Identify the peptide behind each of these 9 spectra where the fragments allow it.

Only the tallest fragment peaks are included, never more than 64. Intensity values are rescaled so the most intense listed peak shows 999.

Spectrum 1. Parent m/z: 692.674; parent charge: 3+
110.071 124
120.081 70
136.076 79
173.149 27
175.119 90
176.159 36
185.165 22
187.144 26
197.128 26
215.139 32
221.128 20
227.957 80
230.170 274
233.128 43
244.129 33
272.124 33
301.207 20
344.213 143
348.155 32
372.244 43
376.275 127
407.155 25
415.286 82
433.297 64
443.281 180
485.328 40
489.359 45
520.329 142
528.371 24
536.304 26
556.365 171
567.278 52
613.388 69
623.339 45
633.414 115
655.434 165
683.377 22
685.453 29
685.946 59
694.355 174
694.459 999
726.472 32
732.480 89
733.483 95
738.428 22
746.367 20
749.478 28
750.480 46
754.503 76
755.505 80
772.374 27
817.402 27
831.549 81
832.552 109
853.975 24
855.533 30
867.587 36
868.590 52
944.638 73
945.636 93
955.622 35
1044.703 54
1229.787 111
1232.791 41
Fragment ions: none made
Candidate peptides: unidentified

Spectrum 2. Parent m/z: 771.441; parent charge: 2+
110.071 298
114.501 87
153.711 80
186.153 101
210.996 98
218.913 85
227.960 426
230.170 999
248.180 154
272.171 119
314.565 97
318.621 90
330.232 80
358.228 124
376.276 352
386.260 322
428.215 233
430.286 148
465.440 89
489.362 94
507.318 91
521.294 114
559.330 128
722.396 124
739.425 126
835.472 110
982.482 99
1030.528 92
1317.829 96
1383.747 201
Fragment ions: y1 +K(+229.16) (376.28); y2 +I (489.36); b1 +(+229.16)-Q (358.23); b2 +Y (521.29); b6 (982.48); a1 (330.23); intact tag (230.17)
Candidate peptides: {"(+229.16)-QYLTC(+57.02)SAIK(+229.16)": "85%", "anything else": "15%"}

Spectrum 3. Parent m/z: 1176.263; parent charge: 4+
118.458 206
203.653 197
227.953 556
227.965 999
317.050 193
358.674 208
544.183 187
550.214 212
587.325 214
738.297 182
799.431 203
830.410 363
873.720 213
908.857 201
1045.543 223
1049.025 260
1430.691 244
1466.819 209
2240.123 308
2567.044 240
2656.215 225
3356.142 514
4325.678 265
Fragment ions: none made
Candidate peptides: no reliable match

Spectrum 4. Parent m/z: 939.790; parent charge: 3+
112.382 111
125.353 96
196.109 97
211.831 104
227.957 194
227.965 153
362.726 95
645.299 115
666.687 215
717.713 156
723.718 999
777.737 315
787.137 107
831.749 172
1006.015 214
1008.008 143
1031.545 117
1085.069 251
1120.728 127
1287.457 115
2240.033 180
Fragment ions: none made
Candidate peptides: no peptide assigned

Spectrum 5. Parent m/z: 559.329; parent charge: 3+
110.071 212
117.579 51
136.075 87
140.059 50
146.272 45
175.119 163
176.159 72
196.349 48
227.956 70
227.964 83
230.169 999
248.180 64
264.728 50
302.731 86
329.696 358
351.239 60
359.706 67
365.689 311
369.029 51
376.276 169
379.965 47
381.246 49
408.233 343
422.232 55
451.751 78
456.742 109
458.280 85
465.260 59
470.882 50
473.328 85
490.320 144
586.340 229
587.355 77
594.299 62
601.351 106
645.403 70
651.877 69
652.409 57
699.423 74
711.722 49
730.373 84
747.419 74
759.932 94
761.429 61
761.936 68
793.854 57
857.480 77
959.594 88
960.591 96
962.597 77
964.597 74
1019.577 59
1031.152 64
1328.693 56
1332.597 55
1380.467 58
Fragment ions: none made
Candidate peptides: unknown

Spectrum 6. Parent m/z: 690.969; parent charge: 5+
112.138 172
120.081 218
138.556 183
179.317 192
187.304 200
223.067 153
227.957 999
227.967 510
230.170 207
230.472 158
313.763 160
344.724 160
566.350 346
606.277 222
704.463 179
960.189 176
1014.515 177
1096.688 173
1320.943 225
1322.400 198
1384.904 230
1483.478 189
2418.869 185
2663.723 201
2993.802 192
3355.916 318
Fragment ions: none made
Candidate peptides: no confident match

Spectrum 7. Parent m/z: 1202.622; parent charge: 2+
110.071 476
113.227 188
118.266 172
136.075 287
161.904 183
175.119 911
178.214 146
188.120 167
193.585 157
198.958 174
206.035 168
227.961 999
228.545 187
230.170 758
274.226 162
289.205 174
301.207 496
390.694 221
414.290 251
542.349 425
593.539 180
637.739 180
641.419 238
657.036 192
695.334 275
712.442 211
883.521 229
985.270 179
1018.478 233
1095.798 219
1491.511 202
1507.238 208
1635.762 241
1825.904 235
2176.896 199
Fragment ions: y1 +R (175.12); y5 (695.33); y13 (1635.76); b1 +(+229.16)-A (301.21); b2 +L (414.29); b3 +Q (542.35); b4 +V (641.42); b6 +QN (883.52); immonium Y (136.08); intact tag (230.17)
Candidate peptides: {"(+229.16)-ALQVQNINGIQWDEYLDR": "90%"}

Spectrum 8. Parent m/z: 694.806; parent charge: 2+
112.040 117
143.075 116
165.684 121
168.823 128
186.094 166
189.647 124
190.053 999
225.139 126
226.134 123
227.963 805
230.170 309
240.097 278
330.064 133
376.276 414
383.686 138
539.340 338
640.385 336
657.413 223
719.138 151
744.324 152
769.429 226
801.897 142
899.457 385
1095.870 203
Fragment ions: y1 +K(+229.16) (376.28); y2 +Y (539.34); y3 +T (640.39); y4 +E (769.43); b1 +(+42.01)-M(+15.99) (190.05); intact tag (230.17)
Candidate peptides: {"(+42.01)-M(+15.99)DDEAETYK(+229.16)": "70%", "anything else": "30%"}

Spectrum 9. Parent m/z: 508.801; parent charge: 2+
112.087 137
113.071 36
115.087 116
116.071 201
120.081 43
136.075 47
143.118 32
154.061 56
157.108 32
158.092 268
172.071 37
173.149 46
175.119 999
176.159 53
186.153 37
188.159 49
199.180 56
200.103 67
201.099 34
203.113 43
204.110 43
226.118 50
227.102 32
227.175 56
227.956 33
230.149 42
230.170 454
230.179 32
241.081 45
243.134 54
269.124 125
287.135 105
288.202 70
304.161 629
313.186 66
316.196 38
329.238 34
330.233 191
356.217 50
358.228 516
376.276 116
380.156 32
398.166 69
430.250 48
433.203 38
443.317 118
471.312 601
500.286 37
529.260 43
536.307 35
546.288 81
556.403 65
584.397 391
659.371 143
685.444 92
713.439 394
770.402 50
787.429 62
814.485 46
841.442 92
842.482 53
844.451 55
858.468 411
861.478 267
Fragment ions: y1 +R (175.12); y2 +E (304.16); y3 +E (433.20); y4 +L (546.29); b1 +(+229.16)-V (329.24); b3 +AA (471.31); b4 +L (584.40); b5 +E (713.44); b6 +E (842.48); y1-H2O (157.11); y1-NH3 (158.09); y2-NH3 (287.14); y4-NH3 (529.26); a3 (443.32); a4 (556.40); a5 (685.44); a6 (814.49); parent-NH3++ (500.29); LE internal (243.13); immonium R-NH3 (112.09); intact tag (230.17)
Candidate peptides: {"(+229.16)-VAALEER": "60%", "anything else": "40%"}

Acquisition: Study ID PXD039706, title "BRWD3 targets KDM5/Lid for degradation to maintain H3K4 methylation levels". The sample was prepared from Drosophila melanogaster. Protease for the digest: trypsin. Instrument and fragmentation method: Orbitrap Fusion, HCD.